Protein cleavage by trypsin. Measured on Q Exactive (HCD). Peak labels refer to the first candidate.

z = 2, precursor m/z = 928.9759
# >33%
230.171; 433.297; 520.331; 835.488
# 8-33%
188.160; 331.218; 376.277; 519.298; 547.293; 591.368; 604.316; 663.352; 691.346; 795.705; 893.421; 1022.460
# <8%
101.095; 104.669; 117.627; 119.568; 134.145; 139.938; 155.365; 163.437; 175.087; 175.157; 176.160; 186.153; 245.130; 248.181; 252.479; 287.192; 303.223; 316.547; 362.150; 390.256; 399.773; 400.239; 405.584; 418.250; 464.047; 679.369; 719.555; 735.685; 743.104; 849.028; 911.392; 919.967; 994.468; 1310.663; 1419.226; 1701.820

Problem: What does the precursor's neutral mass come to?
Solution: Result 1855.937 Da; calc: (m/z − 1.00728) × 2.

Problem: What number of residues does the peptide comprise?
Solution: Its length is 13 residues.

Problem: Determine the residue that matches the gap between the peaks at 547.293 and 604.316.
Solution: A difference of 57.023 is observed; it matches glycine (G), residue mass 57.021.

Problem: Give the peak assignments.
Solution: 230.171 intact tag; 245.130 int(PF); 303.223 a1; 331.218 b1; 376.277 y1; 390.256 a2; 400.239 b2-H2O; 418.250 b2; 433.297 y2; 519.298 a3; 520.331 y3; 547.293 b3; 591.368 y4; 604.316 b4; 663.352 a5; 691.346 b5; 835.488 y6; 893.421 b6; 919.967 prec-H2O(2+); 994.468 a7; 1022.460 b7; 1310.663 y10

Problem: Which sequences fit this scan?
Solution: (tmt)-TSEGSW(ox)EPFASGK(tmt) (90%)

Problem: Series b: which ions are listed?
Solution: b1, b2, b3, b4, b5, b6 and b7.

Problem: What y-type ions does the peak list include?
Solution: y1, y2, y3, y4, y6 and y10.